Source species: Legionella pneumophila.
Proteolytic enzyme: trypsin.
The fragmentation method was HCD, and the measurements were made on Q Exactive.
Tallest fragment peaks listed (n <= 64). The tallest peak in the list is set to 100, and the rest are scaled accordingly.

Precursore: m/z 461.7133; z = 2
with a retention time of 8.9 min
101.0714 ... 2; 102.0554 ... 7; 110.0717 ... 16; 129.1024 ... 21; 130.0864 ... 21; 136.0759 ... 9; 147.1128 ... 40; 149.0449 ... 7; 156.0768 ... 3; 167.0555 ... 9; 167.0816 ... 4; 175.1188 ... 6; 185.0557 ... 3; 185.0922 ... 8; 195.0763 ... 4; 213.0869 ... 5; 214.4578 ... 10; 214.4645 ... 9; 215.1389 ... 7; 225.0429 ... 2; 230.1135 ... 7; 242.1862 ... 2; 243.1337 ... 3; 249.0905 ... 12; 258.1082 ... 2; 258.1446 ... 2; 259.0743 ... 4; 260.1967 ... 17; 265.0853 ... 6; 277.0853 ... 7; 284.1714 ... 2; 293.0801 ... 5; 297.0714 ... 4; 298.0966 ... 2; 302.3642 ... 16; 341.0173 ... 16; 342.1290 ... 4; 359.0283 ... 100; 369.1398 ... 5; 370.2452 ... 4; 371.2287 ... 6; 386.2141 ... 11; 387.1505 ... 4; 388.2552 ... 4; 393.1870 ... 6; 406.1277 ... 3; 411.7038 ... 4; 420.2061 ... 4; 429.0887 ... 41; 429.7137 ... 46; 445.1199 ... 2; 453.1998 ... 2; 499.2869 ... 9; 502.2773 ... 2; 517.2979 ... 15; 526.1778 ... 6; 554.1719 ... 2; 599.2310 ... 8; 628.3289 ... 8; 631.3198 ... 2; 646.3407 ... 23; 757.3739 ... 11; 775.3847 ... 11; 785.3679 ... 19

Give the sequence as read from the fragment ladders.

The precursor at m/z 461.7133, charge 2+, has a neutral mass of 921.412 Da.

Beginning at water plus a proton (19.018), read the y ions from the C-terminus:
y1 147.1128: +128.0950 = K
y2 260.1967: +113.0839 = L/I
y3 388.2552: +128.0585 = Q
y4 517.2979: +129.0427 = E
y5 646.3407: +129.0428 = E
y6 775.3847: +129.0440 = E
Mass difference, last y ion to MH+: 147.03 = M(+15.99)

b series (read from the N-terminus; start 1.007, a proton):
b2 277.0853: +276.0780 = a gap that fits E + M(+15.99) (order open)
b3 406.1277: +129.0424 = E

Peptide: M[+15.9949]EEEQLK | calculated mass: 921.411 Da. The ladders do not distinguish L from I.

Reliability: 0.99
Identified fragments:
429.7137 → parent-CH4SO++
147.1128 → y1
646.3407 → y5
129.1024 → y1-H2O
130.0864 → y1-NH3
260.1967 → y2
517.2979 → y4
249.0905 → a2
757.3739 → y6-H2O
775.3847 → y6
499.2869 → y4-H2O
628.3289 → y5-H2O
599.2310 → b5-CH4SO
277.0853 → b2
102.0554 → imm. E
371.2287 → y3-NH3
213.0869 → b2-CH4SO
369.1398 → int(EEQ-H2O)
388.2552 → y3
387.1505 → int(EEQ)
370.2452 → y3-H2O
342.1290 → b3-CH4SO
259.0743 → b2-H2O
406.1277 → b3
242.1862 → y2-H2O
101.0714 → imm. Q
453.1998 → parent-NH3++